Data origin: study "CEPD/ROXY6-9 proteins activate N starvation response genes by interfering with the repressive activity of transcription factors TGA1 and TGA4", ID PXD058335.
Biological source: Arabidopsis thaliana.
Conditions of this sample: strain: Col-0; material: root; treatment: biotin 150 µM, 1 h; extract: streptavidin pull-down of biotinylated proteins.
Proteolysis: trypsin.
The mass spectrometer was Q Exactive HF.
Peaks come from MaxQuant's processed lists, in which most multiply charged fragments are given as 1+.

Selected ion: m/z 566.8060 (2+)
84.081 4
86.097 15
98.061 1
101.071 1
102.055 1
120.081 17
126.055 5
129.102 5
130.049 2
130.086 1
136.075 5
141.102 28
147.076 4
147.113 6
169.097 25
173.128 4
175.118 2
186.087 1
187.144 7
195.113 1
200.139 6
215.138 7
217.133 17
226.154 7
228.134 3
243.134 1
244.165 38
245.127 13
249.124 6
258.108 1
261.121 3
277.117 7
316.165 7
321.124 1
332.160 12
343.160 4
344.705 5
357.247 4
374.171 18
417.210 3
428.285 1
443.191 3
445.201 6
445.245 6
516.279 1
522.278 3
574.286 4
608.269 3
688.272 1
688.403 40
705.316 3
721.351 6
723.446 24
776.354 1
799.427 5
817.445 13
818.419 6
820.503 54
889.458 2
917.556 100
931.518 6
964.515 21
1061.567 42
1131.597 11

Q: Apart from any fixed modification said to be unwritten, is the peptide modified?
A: Negative.

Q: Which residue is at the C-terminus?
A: Residue: lysine (K).

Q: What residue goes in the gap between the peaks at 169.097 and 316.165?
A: A difference of 147.068 is observed; it matches phenylalanine (F), residue mass 147.068.

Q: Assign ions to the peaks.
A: 84.08 K-NH3 immonium, 86.10 L/I immonium, 102.06 E immonium, 120.08 F immonium, 129.10 y1-H2O, 130.09 y1-NH3, 136.08 Y immonium, 141.10 a2, 147.11 y1, 169.10 b2, 217.13 internal PF-CO, 226.15 y2-H2O, 244.17 y2, 245.13 internal PF, 249.12 internal FE-CO, 261.12 internal PY, 277.12 internal FE, 316.17 b3, 332.16 internal PYA, 344.71 y6^2, 357.25 y3, 374.17 internal PFE, 428.29 y4, 445.25 internal PYAL, 522.28 y9-H2O^2, 688.40 y6, 776.35 b7, 799.43 y7-H2O, 817.45 y7, 964.52 y8, 1061.57 y9

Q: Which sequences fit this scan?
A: APFEPYALPK 99%

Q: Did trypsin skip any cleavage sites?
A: Count: 0.

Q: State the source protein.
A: Mediator of RNA polymerase II transcription subunit 13 (MED13, F4I096), residues 1115 to 1124; it is shared, with other genes numbering 4.

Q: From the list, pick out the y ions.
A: y1, y2, y3, y4, y6, y7, y8 and y9.